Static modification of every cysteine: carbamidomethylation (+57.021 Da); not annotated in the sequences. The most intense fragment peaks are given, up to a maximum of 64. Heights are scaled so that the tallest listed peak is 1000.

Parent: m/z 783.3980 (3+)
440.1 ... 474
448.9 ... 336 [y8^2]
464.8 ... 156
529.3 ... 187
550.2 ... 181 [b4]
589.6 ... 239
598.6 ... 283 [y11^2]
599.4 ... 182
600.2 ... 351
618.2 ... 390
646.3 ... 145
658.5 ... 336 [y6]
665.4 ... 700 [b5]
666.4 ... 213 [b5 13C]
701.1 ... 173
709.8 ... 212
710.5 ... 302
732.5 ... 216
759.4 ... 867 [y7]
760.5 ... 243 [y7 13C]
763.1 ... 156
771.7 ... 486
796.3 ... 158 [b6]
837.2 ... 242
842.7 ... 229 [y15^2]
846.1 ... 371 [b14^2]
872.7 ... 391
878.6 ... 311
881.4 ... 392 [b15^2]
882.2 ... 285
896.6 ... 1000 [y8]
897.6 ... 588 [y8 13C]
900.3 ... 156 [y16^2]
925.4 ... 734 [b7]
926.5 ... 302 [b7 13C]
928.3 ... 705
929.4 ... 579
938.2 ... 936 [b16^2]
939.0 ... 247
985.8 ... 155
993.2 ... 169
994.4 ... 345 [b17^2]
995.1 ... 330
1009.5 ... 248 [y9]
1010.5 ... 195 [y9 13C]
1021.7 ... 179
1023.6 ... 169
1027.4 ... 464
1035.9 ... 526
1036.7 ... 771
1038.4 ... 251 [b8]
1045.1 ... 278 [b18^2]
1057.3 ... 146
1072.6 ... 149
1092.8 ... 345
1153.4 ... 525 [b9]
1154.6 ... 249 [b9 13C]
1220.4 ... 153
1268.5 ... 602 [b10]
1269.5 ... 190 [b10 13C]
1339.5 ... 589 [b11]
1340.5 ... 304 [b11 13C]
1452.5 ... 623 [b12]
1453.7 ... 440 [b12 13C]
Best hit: RYTEDMELDDAIHTAILTLK (99%)
Mods: none | Chemical formula: C102H166N26O35S | Precursor mass error: -0.3 ppm | Residues the ladder does not order: R1-E4, L19-K20

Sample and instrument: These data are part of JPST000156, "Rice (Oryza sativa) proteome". The origin of the sample is Oryza sativa. Sample conditions: material: undifferentiated cultured cells; extract: tryptic digest. For digestion, trypsin was used. The mass spectrometer was LTQ Orbitrap. Expect fragment mass errors of up to 0.5 m/z.